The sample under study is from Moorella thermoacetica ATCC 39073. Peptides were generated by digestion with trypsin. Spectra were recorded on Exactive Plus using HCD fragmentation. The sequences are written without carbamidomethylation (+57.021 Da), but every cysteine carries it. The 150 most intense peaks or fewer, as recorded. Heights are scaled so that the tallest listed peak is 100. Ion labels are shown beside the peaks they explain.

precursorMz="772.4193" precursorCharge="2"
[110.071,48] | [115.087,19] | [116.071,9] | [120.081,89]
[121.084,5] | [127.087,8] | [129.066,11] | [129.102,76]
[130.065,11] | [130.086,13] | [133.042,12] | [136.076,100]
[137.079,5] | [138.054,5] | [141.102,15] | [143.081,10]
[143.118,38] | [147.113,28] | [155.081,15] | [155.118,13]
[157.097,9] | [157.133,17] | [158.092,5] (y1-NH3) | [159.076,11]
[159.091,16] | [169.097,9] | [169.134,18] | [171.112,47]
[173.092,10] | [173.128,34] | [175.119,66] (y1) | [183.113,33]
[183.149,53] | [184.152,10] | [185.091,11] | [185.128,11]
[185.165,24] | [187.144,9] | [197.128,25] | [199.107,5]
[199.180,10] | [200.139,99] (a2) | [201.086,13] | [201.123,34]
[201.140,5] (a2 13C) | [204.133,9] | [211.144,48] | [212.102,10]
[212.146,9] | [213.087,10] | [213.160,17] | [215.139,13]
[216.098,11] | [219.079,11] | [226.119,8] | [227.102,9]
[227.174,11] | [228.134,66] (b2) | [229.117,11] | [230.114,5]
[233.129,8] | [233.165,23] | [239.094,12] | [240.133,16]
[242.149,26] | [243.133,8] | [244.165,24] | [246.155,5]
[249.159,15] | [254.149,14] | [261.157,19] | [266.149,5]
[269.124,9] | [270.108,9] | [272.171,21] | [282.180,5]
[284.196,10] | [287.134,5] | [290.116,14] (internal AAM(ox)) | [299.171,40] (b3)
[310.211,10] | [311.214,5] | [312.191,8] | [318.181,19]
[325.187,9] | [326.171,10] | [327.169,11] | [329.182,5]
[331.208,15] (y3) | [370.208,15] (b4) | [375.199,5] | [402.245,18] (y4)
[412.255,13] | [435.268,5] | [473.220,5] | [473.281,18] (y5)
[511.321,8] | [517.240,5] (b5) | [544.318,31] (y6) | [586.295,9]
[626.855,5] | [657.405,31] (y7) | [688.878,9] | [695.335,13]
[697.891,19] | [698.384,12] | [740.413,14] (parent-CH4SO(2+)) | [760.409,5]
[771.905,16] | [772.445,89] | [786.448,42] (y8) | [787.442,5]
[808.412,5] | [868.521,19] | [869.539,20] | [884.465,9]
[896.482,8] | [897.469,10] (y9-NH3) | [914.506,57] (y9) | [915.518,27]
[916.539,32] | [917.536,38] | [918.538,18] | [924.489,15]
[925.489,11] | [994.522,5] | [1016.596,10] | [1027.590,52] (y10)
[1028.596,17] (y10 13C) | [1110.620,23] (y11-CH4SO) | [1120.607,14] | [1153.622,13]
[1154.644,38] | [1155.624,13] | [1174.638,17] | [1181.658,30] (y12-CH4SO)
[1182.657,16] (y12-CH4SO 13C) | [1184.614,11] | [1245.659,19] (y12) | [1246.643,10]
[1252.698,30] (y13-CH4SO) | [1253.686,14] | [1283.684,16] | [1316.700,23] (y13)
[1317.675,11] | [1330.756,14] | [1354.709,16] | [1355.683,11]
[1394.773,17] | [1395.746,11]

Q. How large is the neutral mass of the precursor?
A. 1542.824 Da, where the mass equals 2 times (m/z − 1.00728).

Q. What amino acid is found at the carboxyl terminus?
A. Arginine, R.

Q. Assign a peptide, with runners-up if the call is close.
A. NIAAM(ox)LQELAAAGVR
Match confidence: 0.99

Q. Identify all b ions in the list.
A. b2, b3, b4 and b5.

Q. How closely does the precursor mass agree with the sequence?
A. The calculated m/z equals 772.4167; accordingly, the error equals +3.4 ppm.